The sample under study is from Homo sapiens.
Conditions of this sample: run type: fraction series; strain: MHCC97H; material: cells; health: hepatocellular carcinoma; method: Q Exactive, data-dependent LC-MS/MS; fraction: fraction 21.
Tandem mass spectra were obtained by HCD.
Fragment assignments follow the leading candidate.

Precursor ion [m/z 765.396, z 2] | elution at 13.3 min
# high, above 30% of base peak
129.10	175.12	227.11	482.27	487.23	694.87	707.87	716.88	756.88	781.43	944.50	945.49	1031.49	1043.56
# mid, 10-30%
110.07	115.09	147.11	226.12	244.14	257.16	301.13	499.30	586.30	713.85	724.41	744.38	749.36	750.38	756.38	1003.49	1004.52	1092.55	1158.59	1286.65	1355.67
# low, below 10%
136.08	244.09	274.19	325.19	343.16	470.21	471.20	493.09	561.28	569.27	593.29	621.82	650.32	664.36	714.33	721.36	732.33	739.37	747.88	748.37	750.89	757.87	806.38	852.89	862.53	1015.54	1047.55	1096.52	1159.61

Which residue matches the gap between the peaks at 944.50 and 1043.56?
It works out to 99.06, which fits valine (V) (residue mass 99.07).

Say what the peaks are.
m/z 175.12: y1 +R
m/z 274.19: y2 +V
m/z 499.30: y4 +PQ
m/z 724.41: y6 +PQ
m/z 781.43: y7 +G
m/z 944.50: y8 +Y
m/z 1043.56: y9 +V
m/z 1158.59: y10 +D
m/z 1286.65: y11 +Q
m/z 244.14: b2 +SR
m/z 487.23: b4 +QD
m/z 586.30: b5 +V
m/z 749.36: b6 +Y
m/z 806.38: b7 +G
m/z 1031.49: b9 +PQ
m/z 1355.67: b12 +PQV
m/z 257.16: y2-17
m/z 482.27: y4-17
m/z 227.11: b2-17
m/z 569.27: b5-17
m/z 732.33: b6-17
m/z 1003.49: a9
m/z 756.38: parent-18^2+
m/z 756.88: parent-17^2+
m/z 226.12: internal PQ
m/z 244.09: internal QD
m/z 325.19: internal PQV
m/z 343.16: internal QDV
m/z 136.08: Imm-Y

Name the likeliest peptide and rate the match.
  SRQDVYGPQPQVR (very high)